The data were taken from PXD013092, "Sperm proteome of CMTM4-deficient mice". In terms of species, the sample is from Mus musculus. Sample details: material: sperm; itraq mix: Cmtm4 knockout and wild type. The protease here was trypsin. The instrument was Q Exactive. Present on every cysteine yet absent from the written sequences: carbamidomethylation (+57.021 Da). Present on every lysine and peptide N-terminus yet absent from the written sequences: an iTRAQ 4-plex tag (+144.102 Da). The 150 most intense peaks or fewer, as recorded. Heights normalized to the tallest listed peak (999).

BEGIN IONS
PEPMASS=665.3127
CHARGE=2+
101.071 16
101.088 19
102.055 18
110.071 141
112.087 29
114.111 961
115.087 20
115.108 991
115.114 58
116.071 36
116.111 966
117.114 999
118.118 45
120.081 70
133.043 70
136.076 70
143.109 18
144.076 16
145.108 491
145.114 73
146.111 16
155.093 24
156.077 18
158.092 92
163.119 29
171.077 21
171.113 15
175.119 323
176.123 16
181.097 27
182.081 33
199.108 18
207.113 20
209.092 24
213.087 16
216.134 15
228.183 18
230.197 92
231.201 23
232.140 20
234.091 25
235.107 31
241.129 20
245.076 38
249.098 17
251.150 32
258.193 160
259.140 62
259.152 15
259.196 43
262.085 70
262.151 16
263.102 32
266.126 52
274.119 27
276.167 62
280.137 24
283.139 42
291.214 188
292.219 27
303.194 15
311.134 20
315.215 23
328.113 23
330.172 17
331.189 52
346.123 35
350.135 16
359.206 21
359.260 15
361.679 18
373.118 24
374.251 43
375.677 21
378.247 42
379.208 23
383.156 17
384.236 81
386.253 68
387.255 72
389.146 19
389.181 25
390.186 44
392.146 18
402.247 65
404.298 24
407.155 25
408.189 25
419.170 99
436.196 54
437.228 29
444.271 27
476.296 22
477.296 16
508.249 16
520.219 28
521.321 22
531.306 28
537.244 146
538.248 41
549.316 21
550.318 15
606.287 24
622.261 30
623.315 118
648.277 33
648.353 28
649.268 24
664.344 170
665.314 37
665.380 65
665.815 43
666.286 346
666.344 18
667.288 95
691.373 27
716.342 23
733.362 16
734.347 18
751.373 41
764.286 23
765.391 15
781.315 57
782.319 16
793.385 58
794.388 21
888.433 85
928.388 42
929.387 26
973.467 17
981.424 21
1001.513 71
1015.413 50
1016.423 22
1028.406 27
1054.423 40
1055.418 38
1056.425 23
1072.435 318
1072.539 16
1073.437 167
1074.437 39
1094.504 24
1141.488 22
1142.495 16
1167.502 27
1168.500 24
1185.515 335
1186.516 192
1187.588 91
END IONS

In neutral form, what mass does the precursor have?
1328.611 Da. Working: subtract the proton mass 1.00728 from the m/z, then multiply by 2.

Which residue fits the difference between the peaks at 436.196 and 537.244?
The difference is 101.048, which corresponds to threonine (T), residue mass 101.048.

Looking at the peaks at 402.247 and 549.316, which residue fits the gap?
The residue matching the gap of 147.069 is phenylalanine (F), residue mass 147.068.

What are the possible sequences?
IGSFDETCTR
ID confidence: 0.99

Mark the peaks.
102.055: E immonium, 112.087: R-NH3 immonium, 114.111: reporter ion, 115.108: reporter ion, 115.114: reporter ion, 116.111: reporter ion, 117.114: reporter ion, 118.118: reporter ion iso1, 120.081: F immonium, 133.043: C(cam) immonium, 145.108: cleaved tag, 146.111: cleaved tag iso1, 158.092: y1-NH3, 175.119: y1, 176.123: y1 iso1, 230.197: a1, 231.201: a1 iso1, 258.193: b1, 259.140: y2-NH3, 259.196: b1 iso1, 276.167: y2, 315.215: b2, 328.113: internal DET-H2O, 346.123: internal DET, 350.135: internal SFD, 374.251: a3, 384.236: b3-H2O, 392.146: internal FDE, 402.247: b3, 407.155: internal GSFD, 419.170: y3-NH3, 436.196: y3, 520.219: y4-NH3, 521.321: a4, 531.306: b4-H2O, 537.244: y4, 538.248: y4 iso1, 549.316: b4, 550.318: b4 iso1, 648.277: y5-H2O, 665.314: precursor^2+, 665.815: precursor^2+ iso1, 764.286: y6-NH3, 765.391: a6, 781.315: y6, 782.319: y6 iso1, 793.385: b6, 794.388: b6 iso1, 928.388: y7, 929.387: y7 iso1, 1015.413: y8, 1016.423: y8 iso1, 1054.423: y9-H2O, 1055.418: y9-H2O iso1, 1056.425: y9-H2O iso2, 1072.435: y9, 1073.437: y9 iso1, 1074.437: y9 iso2